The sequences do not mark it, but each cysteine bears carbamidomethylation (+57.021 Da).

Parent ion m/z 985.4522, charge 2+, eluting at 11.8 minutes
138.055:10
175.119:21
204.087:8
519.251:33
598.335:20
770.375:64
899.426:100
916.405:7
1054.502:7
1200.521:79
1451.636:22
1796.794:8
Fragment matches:
175.119: y1
519.251: y4
916.405: y8
1200.521: y11
899.426: y17^2
598.335: b6
770.375: b8
1054.502: b11
1451.636: b15
Possible sequences:
* GDVGIRGDP[Oxidation]GNPGQDSQER [unlikely]

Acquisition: Sampled organism(s): Homo sapiens. Sample conditions: material: aortic valve leaflet; extract: 4 M guanidine hydrochloride extract (core matrisome), deglycosylated. The peptides come from proteins digested with trypsin. Which instrument and fragmentation? Q Exactive HF and HCD.